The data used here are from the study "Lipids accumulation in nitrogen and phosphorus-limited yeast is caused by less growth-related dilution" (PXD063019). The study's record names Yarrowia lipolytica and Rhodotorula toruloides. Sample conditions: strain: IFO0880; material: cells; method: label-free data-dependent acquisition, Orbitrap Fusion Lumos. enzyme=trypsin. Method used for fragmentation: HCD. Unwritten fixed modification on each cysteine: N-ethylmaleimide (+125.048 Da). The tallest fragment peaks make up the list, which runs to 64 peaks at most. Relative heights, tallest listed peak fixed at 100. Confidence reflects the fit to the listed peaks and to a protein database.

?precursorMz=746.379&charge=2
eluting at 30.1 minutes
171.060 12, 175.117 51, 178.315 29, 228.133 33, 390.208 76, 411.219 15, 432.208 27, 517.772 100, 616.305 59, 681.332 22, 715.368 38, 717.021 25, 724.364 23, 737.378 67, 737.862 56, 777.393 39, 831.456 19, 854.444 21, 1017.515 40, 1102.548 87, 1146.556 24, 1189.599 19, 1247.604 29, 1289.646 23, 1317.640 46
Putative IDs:
1) LNTEYRVPESQR, probability 99%
Modifications: none
Calculated monoisotopic mass: 1490.7478 Da
Matched intensity: 85%
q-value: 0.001
Measured neutral mass: 1490.743 Da
Order taken from the database: L1-N2, T3-E4, Y5-R6, P8-E9
Fragment assignments: 175.117 = y1 +R, 390.208 = y3 +SQ, 616.305 = y5 +PE, 715.368 = y6 +V, 517.772 = y8^2+ +YR, 228.133 = b2 +LN, 777.393 = b6, 1102.548 = b9 +VPE, 1189.599 = b10 +S, 1317.640 = b11 +Q, 854.444 = y7-17, 1017.515 = y8-17, 1146.556 = y9-17, 1247.604 = y10-17, 681.332 = y11-17^2+, 1289.646 = a11, 737.378 = p-18^2+, 737.862 = p-17^2+